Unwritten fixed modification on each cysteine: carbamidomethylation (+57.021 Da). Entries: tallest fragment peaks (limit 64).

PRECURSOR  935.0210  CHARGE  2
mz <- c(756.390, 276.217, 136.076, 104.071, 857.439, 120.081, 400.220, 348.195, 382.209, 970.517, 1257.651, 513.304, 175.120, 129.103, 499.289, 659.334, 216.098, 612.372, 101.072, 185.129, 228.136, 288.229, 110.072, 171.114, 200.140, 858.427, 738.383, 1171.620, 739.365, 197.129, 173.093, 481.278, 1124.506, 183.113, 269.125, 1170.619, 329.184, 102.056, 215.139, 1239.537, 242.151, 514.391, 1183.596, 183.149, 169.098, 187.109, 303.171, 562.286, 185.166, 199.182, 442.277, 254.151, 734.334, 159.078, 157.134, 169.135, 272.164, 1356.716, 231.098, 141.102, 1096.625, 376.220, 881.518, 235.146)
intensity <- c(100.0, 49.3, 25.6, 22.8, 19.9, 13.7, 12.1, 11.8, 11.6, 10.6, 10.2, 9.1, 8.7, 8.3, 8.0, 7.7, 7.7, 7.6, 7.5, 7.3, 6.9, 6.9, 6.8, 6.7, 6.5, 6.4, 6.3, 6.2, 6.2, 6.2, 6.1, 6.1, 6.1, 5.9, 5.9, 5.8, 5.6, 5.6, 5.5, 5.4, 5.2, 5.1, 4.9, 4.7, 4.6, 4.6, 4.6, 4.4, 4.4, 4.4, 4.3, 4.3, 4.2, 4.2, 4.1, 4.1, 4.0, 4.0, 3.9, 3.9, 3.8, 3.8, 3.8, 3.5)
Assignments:
101.072 → a2
102.056 → immonium E
129.103 → y1-H2O
157.134 → int. AI-CO
159.078 → int. SA
169.098 → int. VS-H2O
185.129 → int. AI
187.109 → int. VS
197.129 → int. LT-H2O
215.139 → int. LT
231.098 → int. ET
242.151 → b3
329.184 → b4
376.220 → y3
382.209 → b5-H2O
400.220 → b5
513.304 → b6
562.286 → y5
612.372 → b7
659.334 → y6
738.383 → y7-H2O
739.365 → y7-NH3
756.390 → y7
857.439 → y8
881.518 → b10-H2O
970.517 → y9
Rank 1: GAISALVSSLLTPPGETQK, 99%
Modifications: none | Chemical formula: C82H141N21O28 | Share of listed intensity explained: 47% | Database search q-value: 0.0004 | Observed mass: 1868.027 Da

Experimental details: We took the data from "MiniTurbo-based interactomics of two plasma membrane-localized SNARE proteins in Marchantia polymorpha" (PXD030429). Sampled organism(s): Marchantia polymorpha. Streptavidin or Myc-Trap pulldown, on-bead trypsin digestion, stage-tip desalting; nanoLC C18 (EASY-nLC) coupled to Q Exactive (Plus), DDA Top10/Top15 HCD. Proteins were proteolysed with trypsin. Which instrument and fragmentation? Q Exactive and HCD.